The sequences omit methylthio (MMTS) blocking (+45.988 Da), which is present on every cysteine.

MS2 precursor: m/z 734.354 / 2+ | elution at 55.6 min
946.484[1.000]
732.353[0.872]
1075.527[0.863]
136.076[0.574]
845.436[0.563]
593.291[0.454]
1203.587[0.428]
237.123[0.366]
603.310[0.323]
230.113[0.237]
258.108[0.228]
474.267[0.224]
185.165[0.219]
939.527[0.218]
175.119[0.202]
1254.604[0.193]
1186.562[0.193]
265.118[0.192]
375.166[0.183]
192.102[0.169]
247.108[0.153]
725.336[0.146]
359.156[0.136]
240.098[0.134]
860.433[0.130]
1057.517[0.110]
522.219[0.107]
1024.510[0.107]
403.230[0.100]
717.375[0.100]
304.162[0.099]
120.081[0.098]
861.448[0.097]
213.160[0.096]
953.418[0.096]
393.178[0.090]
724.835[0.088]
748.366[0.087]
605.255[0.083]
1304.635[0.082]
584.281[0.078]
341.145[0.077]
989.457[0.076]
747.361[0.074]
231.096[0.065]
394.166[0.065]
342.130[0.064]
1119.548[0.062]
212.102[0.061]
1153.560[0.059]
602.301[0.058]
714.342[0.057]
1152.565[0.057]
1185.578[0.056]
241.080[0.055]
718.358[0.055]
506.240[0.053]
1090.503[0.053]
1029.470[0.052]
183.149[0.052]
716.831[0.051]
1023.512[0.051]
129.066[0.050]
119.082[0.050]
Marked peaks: {"136.076": "imm Y", "175.119": "y1", "212.102": "int TQ-H2O", "230.113": "int TQ", "231.096": "int ET", "237.123": "a2", "240.098": "int QE-H2O", "247.108": "b2-H2O", "258.108": "int QE", "265.118": "b2", "304.162": "y2", "341.145": "int TQE-H2O", "359.156": "int TQE", "375.166": "b3-H2O", "393.178": "b3", "403.230": "y3", "474.267": "y4", "522.219": "b4", "593.291": "y10-H2O^2", "602.301": "y10^2", "603.310": "y5", "605.255": "b5-H2O", "714.342": "y6-H2O", "732.353": "y6", "845.436": "y7", "946.484": "y8", "1057.517": "y9-H2O", "1075.527": "y9", "1185.578": "y10-H2O", "1186.562": "y10-NH3", "1203.587": "y10", "1304.635": "y11"}
Matches:
  YTQETIEEAVER - 99%
Chemical formula: C62H98N16O25; Intensity explained: 74%; Bonds covered: 11 of 11; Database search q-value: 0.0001; Protein: von Willebrand factor A domain-containing protein 5A (Vwa5a, Q75WE7); Protein positions: 345-356; Species: Rattus norvegicus; Observed mass: 1466.693 Da; Order not fixed by the main ion series: none

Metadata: Organism of origin: Rattus norvegicus. Conditions of this sample: strain: BXH6 recombinant inbred; material: liver; genotype: Tuft1 nonsense mutant. Protease for the digest: trypsin. The mass spectrometer used was Orbitrap Exploris 480, with HCD as the fragmentation method.